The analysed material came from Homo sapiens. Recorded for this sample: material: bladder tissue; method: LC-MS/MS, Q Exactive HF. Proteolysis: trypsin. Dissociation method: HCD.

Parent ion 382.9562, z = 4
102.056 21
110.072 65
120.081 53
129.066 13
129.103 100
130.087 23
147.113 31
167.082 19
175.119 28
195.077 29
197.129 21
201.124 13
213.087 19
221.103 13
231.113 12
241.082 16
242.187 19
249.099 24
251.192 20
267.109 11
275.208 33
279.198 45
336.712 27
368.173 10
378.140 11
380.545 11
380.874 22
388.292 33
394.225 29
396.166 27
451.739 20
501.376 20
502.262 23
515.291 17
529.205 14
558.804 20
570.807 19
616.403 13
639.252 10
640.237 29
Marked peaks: 102.056 a1; 110.072 H immonium; 120.081 F immonium; 129.103 y1-H2O; 130.087 y1-NH3; 147.113 y1; 241.082 b2-H2O; 251.192 y4 2+; 275.208 y2; 388.292 y3; 501.376 y4; 515.291 y8 2+; 529.205 internal-HEFD; 570.807 y9-NH3 2+; 616.403 y5
Plausible peptides:
#1 EELQHEFDLLKK (confidence 99%)
Calculated mass: 1527.7933 Da | Precursor error: +1.6 ppm | Intensity explained: 49% | Bonds covered: 6 of 11 | From protein: Golgin subfamily B member 1 (GOLGB1, Q14789)